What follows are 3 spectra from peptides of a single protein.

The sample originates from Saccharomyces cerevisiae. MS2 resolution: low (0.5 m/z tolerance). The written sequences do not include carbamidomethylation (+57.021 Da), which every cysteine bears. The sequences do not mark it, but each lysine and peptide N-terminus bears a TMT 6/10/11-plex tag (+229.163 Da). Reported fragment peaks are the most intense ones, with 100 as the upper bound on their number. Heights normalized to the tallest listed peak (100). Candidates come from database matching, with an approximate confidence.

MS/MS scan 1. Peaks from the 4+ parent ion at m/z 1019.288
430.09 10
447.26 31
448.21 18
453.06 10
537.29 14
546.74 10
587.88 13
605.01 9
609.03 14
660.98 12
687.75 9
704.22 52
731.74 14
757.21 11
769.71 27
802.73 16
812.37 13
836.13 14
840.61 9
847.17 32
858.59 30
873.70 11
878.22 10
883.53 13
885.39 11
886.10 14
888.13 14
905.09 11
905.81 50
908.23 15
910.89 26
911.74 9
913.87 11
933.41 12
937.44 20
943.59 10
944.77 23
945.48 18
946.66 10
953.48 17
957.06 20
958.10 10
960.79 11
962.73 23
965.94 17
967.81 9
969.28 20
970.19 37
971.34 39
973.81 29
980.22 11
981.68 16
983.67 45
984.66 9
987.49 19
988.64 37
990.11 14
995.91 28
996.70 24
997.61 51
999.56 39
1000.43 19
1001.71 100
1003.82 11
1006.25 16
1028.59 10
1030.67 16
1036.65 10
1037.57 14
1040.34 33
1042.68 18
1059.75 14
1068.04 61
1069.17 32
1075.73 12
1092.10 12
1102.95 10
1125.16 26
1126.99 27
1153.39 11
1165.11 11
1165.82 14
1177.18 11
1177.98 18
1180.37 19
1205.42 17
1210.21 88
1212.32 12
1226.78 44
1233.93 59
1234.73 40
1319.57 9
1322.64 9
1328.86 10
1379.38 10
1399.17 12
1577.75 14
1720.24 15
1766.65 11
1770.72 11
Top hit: TLEEGVEM(+15.99)ANSSEFGLGSGIETESLSTGLKVAK 99%
Peak identities:
- y2, 447.26
- y14^2+, 967.81
- y17^2+, 1068.04
- y19^2+, 1153.39
- y20^2+, 1226.78
- b6, 858.59
- b7, 987.49
- b10, 1319.57
- b16^2+, 970.19
- b18^2+, 1042.68
- b17-18^2+, 990.11

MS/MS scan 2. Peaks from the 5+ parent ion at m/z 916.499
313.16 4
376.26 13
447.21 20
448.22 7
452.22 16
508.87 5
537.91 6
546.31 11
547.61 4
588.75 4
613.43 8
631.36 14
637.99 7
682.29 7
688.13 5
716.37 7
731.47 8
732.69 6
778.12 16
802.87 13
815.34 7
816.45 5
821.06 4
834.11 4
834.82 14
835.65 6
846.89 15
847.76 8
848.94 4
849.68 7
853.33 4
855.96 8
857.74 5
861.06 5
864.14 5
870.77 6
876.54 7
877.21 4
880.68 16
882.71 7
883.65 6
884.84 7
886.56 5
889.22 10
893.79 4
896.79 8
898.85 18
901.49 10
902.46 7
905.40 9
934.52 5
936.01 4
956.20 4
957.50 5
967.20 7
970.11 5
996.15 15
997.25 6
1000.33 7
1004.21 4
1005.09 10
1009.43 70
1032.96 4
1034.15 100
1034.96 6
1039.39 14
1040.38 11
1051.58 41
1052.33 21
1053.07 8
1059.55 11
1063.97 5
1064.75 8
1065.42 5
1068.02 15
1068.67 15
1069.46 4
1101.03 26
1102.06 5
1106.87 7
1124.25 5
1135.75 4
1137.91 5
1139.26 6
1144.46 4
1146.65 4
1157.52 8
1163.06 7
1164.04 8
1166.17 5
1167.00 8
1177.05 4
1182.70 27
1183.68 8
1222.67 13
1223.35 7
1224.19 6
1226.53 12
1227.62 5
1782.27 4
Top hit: FKTLEEGVEM(+15.99)ANSSEFGLGSGIETESLSTGLKVAK 99%
Peak identities:
- y1, 376.26
- y2, 447.21
- y3, 546.31
- y4^2+, 452.22
- y8^2+, 631.36
- y15^2+, 996.15
- y17^2+, 1068.02
- y20^2+, 1226.53
- b17^2+, 1166.17
- b18^2+, 1222.67
- y4-17, 886.56
- b2-18, 716.37
- y2 isotope, 448.22

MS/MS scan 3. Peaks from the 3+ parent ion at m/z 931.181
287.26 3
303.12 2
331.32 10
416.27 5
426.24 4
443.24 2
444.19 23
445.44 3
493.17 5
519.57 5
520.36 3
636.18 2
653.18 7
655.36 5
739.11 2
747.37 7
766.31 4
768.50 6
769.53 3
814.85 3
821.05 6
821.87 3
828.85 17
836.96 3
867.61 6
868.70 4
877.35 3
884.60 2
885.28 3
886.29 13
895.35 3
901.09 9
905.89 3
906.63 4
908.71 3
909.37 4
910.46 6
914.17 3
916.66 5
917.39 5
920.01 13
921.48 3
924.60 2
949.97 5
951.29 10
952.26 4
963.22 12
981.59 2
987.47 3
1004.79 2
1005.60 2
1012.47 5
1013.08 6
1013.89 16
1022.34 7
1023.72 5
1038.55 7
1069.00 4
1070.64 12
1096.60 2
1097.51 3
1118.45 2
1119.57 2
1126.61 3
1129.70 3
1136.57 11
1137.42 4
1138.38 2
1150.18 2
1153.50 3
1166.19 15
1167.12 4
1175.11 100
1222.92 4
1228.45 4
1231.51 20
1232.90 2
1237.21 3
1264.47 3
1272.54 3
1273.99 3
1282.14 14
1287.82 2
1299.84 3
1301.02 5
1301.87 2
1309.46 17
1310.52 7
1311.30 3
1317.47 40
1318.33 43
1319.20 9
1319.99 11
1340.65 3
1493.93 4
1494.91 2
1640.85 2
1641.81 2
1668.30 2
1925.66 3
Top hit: TLPNLVNGIFKNAGQICSSGSR 99%
Peak identities:
- y5, 493.17
- y6, 653.18
- y7, 766.31
- y9, 951.29
- y10, 1022.34
- y11, 1136.57
- y12^2+, 747.37
- y13, 1640.85
- y15^2+, 905.89
- y16^2+, 963.22
- y17^2+, 1012.47
- y18^2+, 1069.00
- y20^2+, 1175.11
- y21^2+, 1231.51
- b1, 331.32
- b2, 444.19
- b4, 655.36
- b5, 768.50
- b6, 867.61
- b7, 981.59
- b8, 1038.55
- b11^2+, 828.85
- b15^2+, 1013.89
- b17^2+, 1150.18
- b19^2+, 1237.21
- b21^2+, 1309.46
- y6-17, 636.18
- y11-18, 1118.45
- b2-18, 426.24
- a1, 303.12
- a2, 416.27
- b5 isotope, 769.53
- b6 isotope, 868.70
- y9 isotope, 952.26
- y11-18 isotope, 1119.57
- y11 isotope, 1137.42
- y13 isotope, 1641.81

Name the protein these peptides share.
Magnesium-activated aldehyde dehydrogenase, cytosolic (ALD6, P54115).

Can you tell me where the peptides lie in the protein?
TLPNLVNGIFKNAGQICSSGSR (290-311), FKTLEEGVEMANSSEFGLGSGIETESLSTGLKVAK (415-449), TLEEGVEMANSSEFGLGSGIETESLSTGLKVAK (417-449).

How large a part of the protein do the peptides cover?
Coverage by residue: 57 of 500 (11%).